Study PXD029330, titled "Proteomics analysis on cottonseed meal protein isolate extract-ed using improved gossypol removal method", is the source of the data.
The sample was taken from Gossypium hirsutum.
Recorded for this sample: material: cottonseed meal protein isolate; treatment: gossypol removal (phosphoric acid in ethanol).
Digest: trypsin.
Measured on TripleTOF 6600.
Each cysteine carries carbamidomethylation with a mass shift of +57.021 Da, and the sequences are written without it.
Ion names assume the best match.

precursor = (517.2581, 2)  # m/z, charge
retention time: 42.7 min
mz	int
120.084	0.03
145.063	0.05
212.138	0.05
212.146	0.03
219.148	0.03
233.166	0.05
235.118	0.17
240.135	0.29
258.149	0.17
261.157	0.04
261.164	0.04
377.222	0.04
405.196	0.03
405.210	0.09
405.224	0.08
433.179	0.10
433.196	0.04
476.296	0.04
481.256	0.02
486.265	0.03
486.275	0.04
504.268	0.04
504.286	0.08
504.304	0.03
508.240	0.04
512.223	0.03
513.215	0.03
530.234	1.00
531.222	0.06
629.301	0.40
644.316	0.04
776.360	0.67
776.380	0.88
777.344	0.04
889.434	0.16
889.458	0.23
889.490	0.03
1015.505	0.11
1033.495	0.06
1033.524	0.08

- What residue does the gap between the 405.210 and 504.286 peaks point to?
  Taking the difference yields 99.076, in agreement with valine (V), residue mass 99.068.

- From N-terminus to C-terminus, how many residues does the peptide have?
  9 residues.

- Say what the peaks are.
  y3 +HYN (433.179), y4 +P (530.234), y5 +V (629.301), y6 +F (776.380), y7 +I (889.458), b2 +GS (145.063), b3 +I (258.149), b4 +F (405.210), b5 +V (504.286), y4-18 (512.223), y4-17 (513.215), b3-18 (240.135), b5-18 (486.275), a4 (377.222), internal PH (235.118), internal FVPH (481.256)

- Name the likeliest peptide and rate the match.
  GSIFVPHYN - high

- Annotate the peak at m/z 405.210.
  m/z 405.210 = b4; the first 4 residues (GSIF), charge 1+.